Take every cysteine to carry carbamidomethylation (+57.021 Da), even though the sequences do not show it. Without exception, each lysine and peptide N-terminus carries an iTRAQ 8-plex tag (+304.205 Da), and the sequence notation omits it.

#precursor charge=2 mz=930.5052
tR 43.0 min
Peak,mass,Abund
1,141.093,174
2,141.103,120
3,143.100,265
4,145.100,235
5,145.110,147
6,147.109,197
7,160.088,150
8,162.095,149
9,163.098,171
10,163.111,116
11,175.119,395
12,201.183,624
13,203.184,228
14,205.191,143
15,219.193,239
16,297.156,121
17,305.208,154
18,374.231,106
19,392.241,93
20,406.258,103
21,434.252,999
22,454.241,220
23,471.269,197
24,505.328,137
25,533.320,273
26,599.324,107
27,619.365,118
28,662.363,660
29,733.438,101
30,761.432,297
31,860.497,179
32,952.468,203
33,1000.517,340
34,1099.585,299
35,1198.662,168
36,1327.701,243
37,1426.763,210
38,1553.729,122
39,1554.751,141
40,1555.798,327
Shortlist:
1) EVEVVASTAAGAPAQR (prob. 99%)
PTMs: only the fixed ones
Molecular formula: C72[13C]7H134N23[15N]O27
Precursor mass error: -5.2 ppm
Share of listed intensity explained: 54%
Bonds covered: 8 of 15
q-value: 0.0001
Protein: KN motif and ankyrin repeat domain-containing protein 2 (KANK2, Q63ZY3)
Position in protein: 338-353
Neutral mass: 1858.996 Da
Assignments: 175.119 is y1; 297.156 is internal PAQ; 406.258 is a1; 434.252 is b1; 454.241 is y4-NH3; 471.269 is y4; 505.328 is a2; 533.320 is b2; 599.324 is y6; 662.363 is b3; 733.438 is a4; 761.432 is b4; 860.497 is b5; 1000.517 is y11; 1099.585 is y12; 1198.662 is y13; 1327.701 is y14; 1426.763 is y15

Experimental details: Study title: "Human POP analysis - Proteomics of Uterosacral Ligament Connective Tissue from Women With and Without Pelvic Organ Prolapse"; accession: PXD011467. The sample originates from Homo sapiens. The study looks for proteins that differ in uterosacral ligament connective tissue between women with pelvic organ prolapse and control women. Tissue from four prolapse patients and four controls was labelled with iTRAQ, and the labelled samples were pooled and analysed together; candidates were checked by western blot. Recorded for this sample: material: uterosacral ligament connective tissue. Protein cleavage by trypsin. Spectra from Q Exactive.